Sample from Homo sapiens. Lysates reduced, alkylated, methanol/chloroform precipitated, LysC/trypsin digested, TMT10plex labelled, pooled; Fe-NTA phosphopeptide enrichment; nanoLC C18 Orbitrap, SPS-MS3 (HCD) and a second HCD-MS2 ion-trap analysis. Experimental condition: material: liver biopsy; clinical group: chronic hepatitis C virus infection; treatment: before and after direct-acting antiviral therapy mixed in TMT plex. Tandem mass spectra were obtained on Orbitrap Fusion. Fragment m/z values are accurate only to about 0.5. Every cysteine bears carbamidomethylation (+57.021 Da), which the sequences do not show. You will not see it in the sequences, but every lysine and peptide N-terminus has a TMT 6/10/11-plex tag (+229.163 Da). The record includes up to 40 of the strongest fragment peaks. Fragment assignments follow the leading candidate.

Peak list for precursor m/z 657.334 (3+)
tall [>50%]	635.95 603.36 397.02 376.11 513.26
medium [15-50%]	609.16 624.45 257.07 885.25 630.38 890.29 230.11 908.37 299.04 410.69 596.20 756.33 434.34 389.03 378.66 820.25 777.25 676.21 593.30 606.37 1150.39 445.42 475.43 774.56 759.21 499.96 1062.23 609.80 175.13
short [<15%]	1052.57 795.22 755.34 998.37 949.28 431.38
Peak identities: 376.11 [y(1)+ +K], 513.26 [y(2)+ +H], 257.07 [y(2)++], 820.25 [y(4)+ +CM[+15.9949]], 410.69 [y(4)++], 949.28 [y(5)+ +E], 397.02 [b(1)+ +S[+79.9663]], 593.30 [b(3)+ +PV], 795.22 [b(5)+ +TT], 908.37 [b(6)+ +L], 1150.39 [b(8)+ +LE], 596.20 [b(4)-H3PO4+], 676.21 [b(4)-H2O+], 777.25 [b(5)-H2O+], 1052.57 [b(8)-H3PO4+], 624.45 [p-H3PO4+++]
Sequence: S[+79.9663]PVTTLLECM[+15.9949]HK, very strong, 99%
Theoretical neutral mass: 1968.9820 Da
Matched intensity: 42%
Protein: Double-stranded RNA-specific adenosine deaminase (ADAR, P55265)
Location: 614-625
Neutral mass: 1968.980 Da
Stretches of unproven order: P2-V3, C9-M10